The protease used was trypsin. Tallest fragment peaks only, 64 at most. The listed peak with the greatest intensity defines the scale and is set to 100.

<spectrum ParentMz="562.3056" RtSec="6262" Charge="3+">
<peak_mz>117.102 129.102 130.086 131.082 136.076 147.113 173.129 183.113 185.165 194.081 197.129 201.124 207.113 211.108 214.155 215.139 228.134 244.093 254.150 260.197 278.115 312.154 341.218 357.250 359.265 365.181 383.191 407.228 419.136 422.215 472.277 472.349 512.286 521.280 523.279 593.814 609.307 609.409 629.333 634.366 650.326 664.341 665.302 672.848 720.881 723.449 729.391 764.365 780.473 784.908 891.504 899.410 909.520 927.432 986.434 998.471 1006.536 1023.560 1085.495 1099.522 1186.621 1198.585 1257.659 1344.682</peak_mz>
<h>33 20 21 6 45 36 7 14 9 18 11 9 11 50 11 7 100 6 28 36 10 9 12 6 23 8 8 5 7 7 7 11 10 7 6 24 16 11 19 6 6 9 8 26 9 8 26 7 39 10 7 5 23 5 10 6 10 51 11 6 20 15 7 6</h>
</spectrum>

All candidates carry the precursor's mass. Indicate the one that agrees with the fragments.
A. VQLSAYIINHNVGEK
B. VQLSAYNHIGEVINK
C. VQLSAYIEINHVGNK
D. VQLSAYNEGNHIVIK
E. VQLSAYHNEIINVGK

VQLSAYNEGNHIVIK, listed as D.

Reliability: 99%
Fragment assignments: y1 +K at 147.113 | y2 +I at 260.197 | y3 +V at 359.265 | y4 +I at 472.349 | y5 +H at 609.409 | y6 +N at 723.449 | y7 +G at 780.473 | y8 +E at 909.520 | y9 +N at 1023.560 | y9^2 at 512.286 | y10 +Y at 1186.621 | y10^2 at 593.814 | y11 +A at 1257.659 | y11^2 at 629.333 | y12 +S at 1344.682 | y12^2 at 672.848 | y13^2 +L at 729.391 | b2 +VQ at 228.134 | b3 +L at 341.218 | y1-H2O at 129.102 | y1-NH3 at 130.086 | y8-H2O at 891.504 | y9-NH3 at 1006.536 | y12-NH3^2 at 664.341 | y13-NH3^2 at 720.881 | y14-NH3^2 at 784.908 | b2-NH3 at 211.108 | internal LS-CO at 173.129 | internal LS-H2O at 183.113 | internal LS at 201.124 | internal NE at 244.093 | internal YN at 278.115 | internal GNHI at 422.215 | immonium Y at 136.076